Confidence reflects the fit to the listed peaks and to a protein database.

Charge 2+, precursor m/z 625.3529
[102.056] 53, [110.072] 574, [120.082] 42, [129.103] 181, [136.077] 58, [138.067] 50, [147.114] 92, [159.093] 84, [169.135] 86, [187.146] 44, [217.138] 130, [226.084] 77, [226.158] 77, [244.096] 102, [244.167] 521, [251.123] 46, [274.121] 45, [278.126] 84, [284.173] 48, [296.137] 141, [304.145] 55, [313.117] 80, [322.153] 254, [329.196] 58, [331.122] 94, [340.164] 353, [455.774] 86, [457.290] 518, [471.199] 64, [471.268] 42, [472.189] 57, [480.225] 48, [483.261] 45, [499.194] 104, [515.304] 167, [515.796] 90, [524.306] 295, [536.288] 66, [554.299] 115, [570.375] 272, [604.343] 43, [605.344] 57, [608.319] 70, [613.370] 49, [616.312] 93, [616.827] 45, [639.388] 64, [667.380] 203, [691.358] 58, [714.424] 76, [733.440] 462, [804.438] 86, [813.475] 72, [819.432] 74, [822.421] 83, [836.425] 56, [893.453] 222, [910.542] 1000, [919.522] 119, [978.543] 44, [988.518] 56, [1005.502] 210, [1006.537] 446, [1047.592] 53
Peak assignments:
910.542	y9
110.072	immonium H
244.167	y2
1006.537	b10
340.164	b3
524.306	y10++
322.153	b3-H2O
893.453	b9
129.103	y1-H2O
515.304	y10-H2O++
554.299	int(PVTGQA)
147.114	y1
515.796	y10-NH3++
455.774	y9++
822.421	b8
226.158	y2-H2O
714.424	y7
536.288	b5
988.518	b10-H2O
1047.592	y10
613.370	y6
483.261	int(PVTGQ)
978.543	a10
Proposed peptide: TTHPVTGQALPK - secure
Share of listed intensity explained: 54%
Bond coverage: 8 of 11
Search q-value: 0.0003
From protein: Aldehyde ferredoxin oxidoreductase (C3Y92_00790, A0A4V0YQC8)
Observed mass: 1248.691 Da
Termini: one end was not made by the enzyme

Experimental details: Sample conditions: material: cells; genotype: wild type; treatment: electron donor: methanol; dose: 20 mM; medium: sulfate basal medium with cobalt and vitamin B12; time: mid-exponential phase. Proteins were digested with trypsin. For these measurements the instrument was Orbitrap Exploris 480 and fragmentation was done by HCD.